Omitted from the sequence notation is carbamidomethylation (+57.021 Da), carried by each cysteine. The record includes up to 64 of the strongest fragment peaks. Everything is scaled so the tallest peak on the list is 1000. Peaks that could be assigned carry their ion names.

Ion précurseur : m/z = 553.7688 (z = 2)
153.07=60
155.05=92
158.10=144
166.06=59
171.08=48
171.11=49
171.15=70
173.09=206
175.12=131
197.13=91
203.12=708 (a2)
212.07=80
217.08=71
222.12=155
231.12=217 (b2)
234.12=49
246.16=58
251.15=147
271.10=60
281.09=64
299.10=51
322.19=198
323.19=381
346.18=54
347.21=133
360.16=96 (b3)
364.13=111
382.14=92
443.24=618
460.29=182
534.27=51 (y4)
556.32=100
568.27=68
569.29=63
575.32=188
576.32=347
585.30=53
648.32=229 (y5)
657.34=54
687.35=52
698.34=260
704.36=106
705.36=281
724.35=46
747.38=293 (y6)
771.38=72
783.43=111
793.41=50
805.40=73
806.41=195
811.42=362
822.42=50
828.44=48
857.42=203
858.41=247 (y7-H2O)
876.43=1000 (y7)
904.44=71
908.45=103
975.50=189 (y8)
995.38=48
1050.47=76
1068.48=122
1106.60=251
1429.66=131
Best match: MVEVNNCLK
Conf.: secure
Modifications: only the fixed ones
Calculated mass: 1105.5260 Da
Precursor mass error: -2.7 ppm
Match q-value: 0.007
Precursor neutral mass: 1105.523 Da
Stretches of unproven order: N6-K9

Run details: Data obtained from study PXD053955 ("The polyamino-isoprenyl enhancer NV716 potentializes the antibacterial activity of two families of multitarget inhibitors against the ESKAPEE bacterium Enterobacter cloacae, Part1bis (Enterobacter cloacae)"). Species of origin: Enterobacter cloacae. Sample conditions: strain: ATCC 23355; material: cell lysate; extract: streptavidin enrichment of click-labelled proteins. Cleaved with trypsin. The measurements were made on Q Exactive Plus. Where isotope peaks gave a fragment's charge, it was converted to its singly charged m/z.